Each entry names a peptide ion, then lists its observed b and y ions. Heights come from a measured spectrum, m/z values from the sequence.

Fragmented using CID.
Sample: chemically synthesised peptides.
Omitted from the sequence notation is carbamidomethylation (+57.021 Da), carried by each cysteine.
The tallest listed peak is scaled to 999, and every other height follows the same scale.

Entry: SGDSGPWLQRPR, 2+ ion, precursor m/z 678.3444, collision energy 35
272.17;40 y2
428.27;10 y3
476.78;20 y7(2+)
505.29;30 y8(2+)
548.80;999 y9(2+)
556.33;30 y4
591.29;20 b11(2+)
606.32;40 y10(2+)
669.42;180 y5
800.36;10 b8
1084.52;40 b10

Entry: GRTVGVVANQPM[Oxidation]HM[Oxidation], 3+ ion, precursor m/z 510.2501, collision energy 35
166.05;40 y1
274.10;230 y4(2+)
285.67;30 b6(2+)
303.11;100 y2
335.21;150 b7(2+)
338.13;40 y5(2+)
370.72;280 b8(2+)
395.15;150 y6(2+)
414.25;30 b4
427.75;140 b9(2+)
430.67;200 y7(2+)
450.15;40 y3
471.27;20 b5
480.21;120 y8(2+)
491.78;879 b10(2+)
540.30;20 b11(2+)
547.20;999 y4
570.34;220 b6
613.82;130 b12(2+)
658.31;60 y12(2+)
669.40;300 b7
675.26;90 y5
682.35;90 b13(2+)
740.44;180 b8
789.30;200 y6
854.48;60 b9
860.34;60 y7
959.41;20 y8
982.54;90 b10

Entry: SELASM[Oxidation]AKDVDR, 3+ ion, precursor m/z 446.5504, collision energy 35
217.08;150 b2
330.17;40 b3
401.20;10 b4
469.22;40 y8(2+)
504.74;170 y9(2+)
561.28;999 y10(2+)
625.81;10 y11(2+)

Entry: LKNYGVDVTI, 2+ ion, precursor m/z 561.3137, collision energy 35
233.15;320 y2
242.19;40 b2
332.22;20 y3
356.23;30 b3
445.24;20 b8(2+)
447.24;270 y4
495.77;310 b9(2+)
504.77;60 y9(2+)
519.29;100 b4
546.31;30 y5
576.31;30 b5
603.33;60 y6
675.38;999 b6
766.40;50 y7
790.41;110 b7
880.44;100 y8
889.48;390 b8
990.53;180 b9
1008.54;20 y9

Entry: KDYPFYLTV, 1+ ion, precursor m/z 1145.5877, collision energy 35
407.19;40 b3
495.28;20 y4
651.31;100 b5
739.40;260 y6
814.38;320 b6
902.47;240 y7
927.46;999 b7
1028.51;519 b8

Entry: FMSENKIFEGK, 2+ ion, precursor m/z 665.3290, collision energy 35
204.13;120 y2
279.12;110 b2
333.18;80 y3
366.15;50 b3
369.17;10 b6(2+)
418.24;70 y7(2+)
480.25;350 y4
482.76;20 y8(2+)
495.19;30 b4
499.24;20 b8(2+)
526.27;869 y9(2+)
563.77;20 b9(2+)
592.28;370 b10(2+)
593.33;230 y5
609.23;50 b5
721.42;90 y6
737.33;70 b6
835.47;240 y7
850.41;250 b7
964.51;160 y8
997.48;150 b8
1051.54;999 y9
1126.52;460 b9
1182.58;30 y10
1183.55;80 b10

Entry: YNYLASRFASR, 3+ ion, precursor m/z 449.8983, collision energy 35
262.15;10 y2
278.11;160 b2
333.19;20 y3
362.20;80 y6(2+)
397.72;390 y7(2+)
434.72;20 b7(2+)
441.18;60 b3
480.26;40 y4
535.79;999 y9(2+)
554.26;10 b4
592.81;210 y10(2+)

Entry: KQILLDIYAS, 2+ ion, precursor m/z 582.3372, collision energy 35
177.09;20 y2
340.15;70 y3
370.24;40 b3
412.77;10 b7(2+)
453.23;40 y4
483.33;100 b4
494.30;190 b8(2+)
529.82;999 b9(2+)
568.26;220 y5
596.41;310 b5
681.35;60 y6
711.44;310 b6
794.43;50 y7
824.52;250 b7
907.51;10 y8
987.59;260 b8
1058.62;60 b9

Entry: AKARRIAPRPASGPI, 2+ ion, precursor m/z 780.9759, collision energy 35
384.25;125 b7(2+)
427.28;500 b4
489.79;500 y10(2+)
510.83;375 b9(2+)
541.30;874 y6
567.84;500 y11(2+)
583.38;250 b5
594.88;624 b11(2+)
638.39;250 b12(2+)
645.89;749 y12(2+)
666.90;250 b13(2+)
681.41;250 y13(2+)
696.46;250 b6
715.43;749 b14(2+)
745.46;375 y14(2+)
767.50;125 b7
794.45;375 y8
865.49;624 y9
978.57;999 y10
1020.65;375 b9
1117.71;250 b10
1134.67;999 y11

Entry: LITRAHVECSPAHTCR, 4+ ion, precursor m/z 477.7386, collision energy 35
227.18;30 b2
278.18;30 b5(2+)
287.13;60 y4(2+)
335.15;20 y2
346.71;100 b6(2+)
371.18;50 y6(2+)
396.25;80 b7(2+)
406.18;40 y10(3+)
414.69;30 y7(2+)
422.22;10 b11(3+)
436.20;110 y3
451.86;70 y11(3+)
460.77;80 b8(2+)
491.59;20 b13(3+)
494.71;110 y8(2+)
525.27;20 b14(3+)
527.58;30 y13(3+)
540.78;30 b9(2+)
555.36;370 b5
559.23;120 y9(2+)
561.26;999 y14(3+)
573.26;60 y4
578.61;10 b15(3+)
584.30;80 b10(2+)
598.95;220 y15(3+)
608.76;160 y10(2+)
632.83;20 b11(2+)
644.29;20 y5
668.35;110 b12(2+)
692.42;100 b6
741.35;50 y6
828.38;10 y7

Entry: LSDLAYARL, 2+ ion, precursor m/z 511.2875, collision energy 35
201.12;130 b2
288.20;50 y2
316.15;110 b3
359.24;130 y3
411.23;20 y7(2+)
429.23;130 b4
445.74;999 b8(2+)
454.75;30 y8(2+)
500.27;220 b5
522.30;410 y4
593.34;340 y5
663.33;60 b6
706.42;80 y6
734.37;20 b7
821.45;160 y7
890.47;50 b8
908.48;70 y8